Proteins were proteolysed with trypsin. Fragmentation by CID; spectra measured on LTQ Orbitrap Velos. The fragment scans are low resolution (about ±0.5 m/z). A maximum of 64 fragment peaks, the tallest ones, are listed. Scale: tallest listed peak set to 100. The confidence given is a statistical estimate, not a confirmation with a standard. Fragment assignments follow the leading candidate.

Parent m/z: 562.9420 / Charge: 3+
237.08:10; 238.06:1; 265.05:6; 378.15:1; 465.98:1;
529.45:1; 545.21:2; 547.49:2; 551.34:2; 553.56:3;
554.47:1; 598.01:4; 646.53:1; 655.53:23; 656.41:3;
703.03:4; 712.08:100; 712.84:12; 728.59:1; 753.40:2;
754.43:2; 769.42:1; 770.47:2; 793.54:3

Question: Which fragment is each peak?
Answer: y9^2+ (547.49), y10^2+ (598.01), y11^2+ (655.53), y12^2+ (712.08), b2 (265.05), y12-H2O^2+ (703.03), a2 (237.08)

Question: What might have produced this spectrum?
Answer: TYIDTYHLEAASFR (99%)

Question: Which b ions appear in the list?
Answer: b2.

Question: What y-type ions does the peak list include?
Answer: y9, y10, y11 and y12.

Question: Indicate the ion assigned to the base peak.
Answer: The peak at m/z 712.08 belongs to y12^2+, i.e. the last 12 residues (IDTYHLEAASFR), charge 2+.